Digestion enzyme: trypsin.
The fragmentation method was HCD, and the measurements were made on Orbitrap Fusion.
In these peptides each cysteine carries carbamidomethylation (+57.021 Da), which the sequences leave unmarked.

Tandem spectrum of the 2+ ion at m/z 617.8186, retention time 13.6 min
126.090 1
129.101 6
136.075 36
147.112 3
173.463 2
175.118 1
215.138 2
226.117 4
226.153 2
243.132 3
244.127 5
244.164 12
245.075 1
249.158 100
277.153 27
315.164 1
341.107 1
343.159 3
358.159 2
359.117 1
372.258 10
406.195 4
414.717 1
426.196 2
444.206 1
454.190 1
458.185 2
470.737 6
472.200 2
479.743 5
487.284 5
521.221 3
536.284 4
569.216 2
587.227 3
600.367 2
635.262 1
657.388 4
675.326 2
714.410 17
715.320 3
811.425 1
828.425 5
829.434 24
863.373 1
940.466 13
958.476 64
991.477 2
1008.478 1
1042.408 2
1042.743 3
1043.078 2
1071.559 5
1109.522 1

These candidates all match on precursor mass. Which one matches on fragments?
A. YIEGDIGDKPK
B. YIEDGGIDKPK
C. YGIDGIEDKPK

B fits best. Matched ions (b and y): 14 for A, 17 for B and 8 for C.

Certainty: high, 99%
Peak labels: 129.101: y1-H2O, 136.075: immonium Y, 147.112: y1, 215.138: internal IE-CO, 226.153: y2-H2O, 243.132: internal IE, 244.127: internal DK, 244.164: y2, 245.075: internal ED, 249.158: a2, 277.153: b2, 343.159: internal DGGI, 358.159: internal IED, 359.117: internal EDGG, 372.258: y3, 406.195: b3, 470.737: y9-H2O++, 479.743: y9++, 487.284: y4, 521.221: b4, 536.284: y10++, 600.367: y5, 635.262: b6, 657.388: y6, 714.410: y7, 811.425: y8-H2O, 829.434: y8, 863.373: b8, 940.466: y9-H2O, 958.476: y9, 1071.559: y10